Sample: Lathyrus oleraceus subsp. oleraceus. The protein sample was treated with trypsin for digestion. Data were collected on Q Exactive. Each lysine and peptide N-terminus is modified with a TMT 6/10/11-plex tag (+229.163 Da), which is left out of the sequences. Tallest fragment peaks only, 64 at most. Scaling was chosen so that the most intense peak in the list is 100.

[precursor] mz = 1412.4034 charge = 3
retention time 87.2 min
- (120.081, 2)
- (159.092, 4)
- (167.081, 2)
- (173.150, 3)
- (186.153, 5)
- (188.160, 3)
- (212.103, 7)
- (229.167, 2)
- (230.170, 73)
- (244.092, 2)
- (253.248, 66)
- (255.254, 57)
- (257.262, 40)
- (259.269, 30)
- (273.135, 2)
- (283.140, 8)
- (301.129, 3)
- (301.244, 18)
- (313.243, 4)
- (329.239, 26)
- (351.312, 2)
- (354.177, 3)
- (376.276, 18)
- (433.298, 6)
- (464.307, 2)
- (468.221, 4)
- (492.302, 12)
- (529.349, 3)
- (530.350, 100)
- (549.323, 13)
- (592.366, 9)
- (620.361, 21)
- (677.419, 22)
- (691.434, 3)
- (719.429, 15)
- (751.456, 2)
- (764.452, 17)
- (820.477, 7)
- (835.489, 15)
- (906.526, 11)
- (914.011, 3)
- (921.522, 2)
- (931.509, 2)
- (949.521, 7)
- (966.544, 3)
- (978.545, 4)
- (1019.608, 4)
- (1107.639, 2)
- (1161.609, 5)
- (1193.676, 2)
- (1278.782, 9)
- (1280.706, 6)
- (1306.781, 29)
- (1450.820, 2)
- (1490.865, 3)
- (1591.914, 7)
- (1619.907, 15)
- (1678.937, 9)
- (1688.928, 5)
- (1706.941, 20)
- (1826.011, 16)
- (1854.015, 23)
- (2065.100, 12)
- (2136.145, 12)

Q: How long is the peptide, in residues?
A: 34 residues.

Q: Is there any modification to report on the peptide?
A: No modifications to list.

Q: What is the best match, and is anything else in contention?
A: VYGAVTEKPSESFPNAANWYDAVSSSLAASFPGK, 0.99

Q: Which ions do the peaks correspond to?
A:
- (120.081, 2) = imm(F)
- (159.092, 4) = imm(W)
- (167.081, 2) = none
- (173.150, 3) = none
- (186.153, 5) = none
- (188.160, 3) = none
- (212.103, 7) = internal PN
- (229.167, 2) = none
- (230.170, 73) = intact tag
- (244.092, 2) = none
- (253.248, 66) = none
- (255.254, 57) = none
- (257.262, 40) = none
- (259.269, 30) = none
- (273.135, 2) = internal NW-CO
- (283.140, 8) = internal PNA
- (301.129, 3) = internal NW
- (301.244, 18) = a1
- (313.243, 4) = none
- (329.239, 26) = b1
- (351.312, 2) = none
- (354.177, 3) = internal PNAA
- (376.276, 18) = y1
- (433.298, 6) = y2
- (464.307, 2) = a2
- (468.221, 4) = internal PNAAN
- (492.302, 12) = b2
- (529.349, 3) = none
- (530.350, 100) = y3
- (549.323, 13) = b3
- (592.366, 9) = a4
- (620.361, 21) = b4
- (677.419, 22) = y4
- (691.434, 3) = a5
- (719.429, 15) = b5
- (751.456, 2) = none
- (764.452, 17) = y5
- (820.477, 7) = b6
- (835.489, 15) = y6
- (906.526, 11) = y7
- (914.011, 3) = none
- (921.522, 2) = a7
- (931.509, 2) = b7-H2O
- (949.521, 7) = b7
- (966.544, 3) = none
- (978.545, 4) = none
- (1019.608, 4) = y8
- (1107.639, 2) = none
- (1161.609, 5) = none
- (1193.676, 2) = y10
- (1278.782, 9) = a8
- (1280.706, 6) = y11
- (1306.781, 29) = b8
- (1450.820, 2) = y13
- (1490.865, 3) = b10
- (1591.914, 7) = a11
- (1619.907, 15) = b11
- (1678.937, 9) = a12
- (1688.928, 5) = b12-H2O
- (1706.941, 20) = b12
- (1826.011, 16) = a13
- (1854.015, 23) = b13
- (2065.100, 12) = b15
- (2136.145, 12) = b16

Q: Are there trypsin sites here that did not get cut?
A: The peptide contains none.

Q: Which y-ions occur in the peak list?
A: y1, y2, y3, y4, y5, y6, y7, y8, y10, y11 and y13.

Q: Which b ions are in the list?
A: b1, b2, b3, b4, b5, b6, b7, b8, b10, b11, b12, b13, b15 and b16.

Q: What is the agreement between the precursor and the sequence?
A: The calculated m/z is 1412.4017, so the error is +1.2 ppm.